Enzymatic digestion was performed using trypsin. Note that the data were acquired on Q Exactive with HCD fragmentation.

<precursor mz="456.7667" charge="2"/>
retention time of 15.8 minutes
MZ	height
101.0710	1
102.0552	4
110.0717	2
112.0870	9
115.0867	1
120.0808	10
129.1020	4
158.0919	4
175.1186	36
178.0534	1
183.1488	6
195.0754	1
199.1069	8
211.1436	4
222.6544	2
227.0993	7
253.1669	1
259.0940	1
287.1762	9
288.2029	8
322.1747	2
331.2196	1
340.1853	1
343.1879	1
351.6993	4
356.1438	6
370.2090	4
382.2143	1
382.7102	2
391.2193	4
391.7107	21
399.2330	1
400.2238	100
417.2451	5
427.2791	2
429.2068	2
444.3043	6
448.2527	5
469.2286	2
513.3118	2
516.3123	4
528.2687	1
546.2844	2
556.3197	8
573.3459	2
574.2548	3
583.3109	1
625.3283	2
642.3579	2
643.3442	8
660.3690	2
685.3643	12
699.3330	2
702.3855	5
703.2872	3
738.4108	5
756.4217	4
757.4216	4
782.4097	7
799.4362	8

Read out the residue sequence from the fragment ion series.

In neutral form, the 2+ precursor at m/z 456.7667 has a mass of 911.519 Da.

The y ladder begins at 19.018 (water plus a proton) and is read from the C-terminus:
y1 175.1186: +156.1008 = R
y2 331.2196: +156.1010 = R
y3 444.3043: +113.0847 = L/I
y4 573.3459: +129.0416 = E
y5 702.3855: +129.0396 = E
y6 799.4362: +97.0507 = P
Last y ion to whole peptide (MH+): 113.09 = L/I

For the b series, read from the N-terminus and start from a proton (1.007):
b2 211.1436: +210.1363 = a gap that fits L/I + P (order open)
b3 340.1853: +129.0417 = E
b4 469.2286: +129.0433 = E
b6 738.4108: +269.1822 = a gap that fits L/I + R (order open)
Going from the last b ion to the whole peptide (MH+ minus water): 156.10 = R

With a calculated mass of 911.519 Da, LPEEIRR is the matched peptide. The mass differences alone cannot distinguish L from I.

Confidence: 99%
Annotated peaks: immonium E at 102.0552 | immonium R-NH3 at 112.0870 | y_1-NH3 at 158.0919 | y_1 at 175.1186 | a_2 at 183.1488 | b_2 at 211.1436 | int(EE) at 259.0940 | y_4^2+ at 287.1762 | b_3-H2O at 322.1747 | y_2 at 331.2196 | b_3 at 340.1853 | y_5-NH3^2+ at 343.1879 | y_5^2+ at 351.6993 | int(PEE) at 356.1438 | y_6-H2O^2+ at 391.2193 | y_6-NH3^2+ at 391.7107 | int(EIR) at 399.2330 | y_6^2+ at 400.2238 | y_3-NH3 at 427.2791 | y_3 at 444.3043 | precursor-NH3^2+ at 448.2527 | b_4 at 469.2286 | y_4-NH3 at 556.3197 | y_4 at 573.3459 | int(PEEIR) at 625.3283 | y_5-NH3 at 685.3643 | y_5 at 702.3855 | b_6 at 738.4108 | y_6-NH3 at 782.4097 | y_6 at 799.4362